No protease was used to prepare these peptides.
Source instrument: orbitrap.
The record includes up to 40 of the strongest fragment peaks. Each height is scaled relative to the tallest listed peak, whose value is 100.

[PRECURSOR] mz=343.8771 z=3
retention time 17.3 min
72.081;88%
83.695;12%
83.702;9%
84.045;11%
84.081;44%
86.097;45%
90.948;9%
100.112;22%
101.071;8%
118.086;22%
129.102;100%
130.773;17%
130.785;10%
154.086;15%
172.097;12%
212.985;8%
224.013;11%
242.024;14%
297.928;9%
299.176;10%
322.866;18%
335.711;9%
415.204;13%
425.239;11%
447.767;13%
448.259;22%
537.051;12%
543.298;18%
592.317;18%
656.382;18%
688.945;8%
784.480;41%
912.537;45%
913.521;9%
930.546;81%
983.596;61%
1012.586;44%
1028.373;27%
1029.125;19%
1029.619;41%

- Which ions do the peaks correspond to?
  y1 = 118.086, b4 = 415.204, b5 = 543.298, b6 = 656.382, b7 = 784.480, b8 = 912.537, b8-H2O^2 = 447.767, b8-NH3^2 = 448.259, precursor = 1029.619, imm V = 72.081, imm Q-NH3 = 84.045, imm K-NH3 = 84.081, imm L/I = 86.097, imm Q = 101.071

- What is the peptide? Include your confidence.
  {"GRNSKIKQV": 0.99}

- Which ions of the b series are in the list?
  b4, b5, b6, b7 and b8.

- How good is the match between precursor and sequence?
  The m/z should be 343.8770 in theory, so the error is +0.4 ppm.

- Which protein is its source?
  Nesprin-2 (SYNE2, Q8WXH0), residues 1886 to 1894.